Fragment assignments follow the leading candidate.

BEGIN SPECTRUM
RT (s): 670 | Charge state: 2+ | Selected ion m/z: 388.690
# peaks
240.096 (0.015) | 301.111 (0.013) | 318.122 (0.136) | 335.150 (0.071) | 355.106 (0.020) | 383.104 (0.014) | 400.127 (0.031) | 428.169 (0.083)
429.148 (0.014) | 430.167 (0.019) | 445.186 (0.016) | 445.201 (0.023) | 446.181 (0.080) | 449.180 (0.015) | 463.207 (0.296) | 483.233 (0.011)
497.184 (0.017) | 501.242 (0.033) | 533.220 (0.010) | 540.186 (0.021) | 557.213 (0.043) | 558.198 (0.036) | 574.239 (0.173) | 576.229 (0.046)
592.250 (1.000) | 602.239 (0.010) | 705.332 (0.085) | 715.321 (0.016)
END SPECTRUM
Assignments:
y2-NH3 318.122
y2 335.150
y4-H2O 445.201
y4-NH3 446.181
y4 463.207
y5-H2O 574.239
y5 592.250
y6 705.332
Best candidate: AIEAGC[Carbamidomethyl]R
P(correct): 0.55
Runners-up: AIAEGC[Carbamidomethyl]R, probability 0.20
Observed mass: 775.365 Da

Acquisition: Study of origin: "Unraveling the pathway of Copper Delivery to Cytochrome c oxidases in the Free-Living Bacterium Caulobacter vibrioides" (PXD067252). The origin of the sample is Caulobacter vibrioides NA1000. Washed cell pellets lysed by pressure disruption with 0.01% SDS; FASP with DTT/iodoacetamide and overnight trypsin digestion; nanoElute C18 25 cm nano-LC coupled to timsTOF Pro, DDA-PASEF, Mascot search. Conditions of this sample: strain: NA1000; material: whole cells. Digestion: trypsin. Measurements were performed with timsTOF Pro as the instrument.